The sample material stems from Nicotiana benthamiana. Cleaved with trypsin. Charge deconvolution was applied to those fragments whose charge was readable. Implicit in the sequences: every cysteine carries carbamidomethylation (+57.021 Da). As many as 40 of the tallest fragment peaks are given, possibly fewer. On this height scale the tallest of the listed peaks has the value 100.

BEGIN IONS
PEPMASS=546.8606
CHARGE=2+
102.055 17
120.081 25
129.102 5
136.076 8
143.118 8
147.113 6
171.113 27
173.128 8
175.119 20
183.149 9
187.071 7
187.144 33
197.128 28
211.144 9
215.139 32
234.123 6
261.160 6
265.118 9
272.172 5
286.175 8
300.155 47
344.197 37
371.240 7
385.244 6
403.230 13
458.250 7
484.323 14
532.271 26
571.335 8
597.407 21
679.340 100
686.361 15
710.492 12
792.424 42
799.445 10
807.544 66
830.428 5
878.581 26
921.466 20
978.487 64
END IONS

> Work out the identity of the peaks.
175.12 y1, 187.14 a2, 197.13 b2-H2O, 215.14 b2, 286.18 b3, 371.24 y3, 484.32 y4, 597.41 y5, 710.49 y6, 807.54 y7, 878.58 y8

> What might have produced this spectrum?
TIAPLILPVR (99%)

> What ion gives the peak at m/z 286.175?
Assignment for m/z 286.175: b3, i.e. the first 3 residues (TIA), charge 1+.

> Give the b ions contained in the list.
b2 and b3.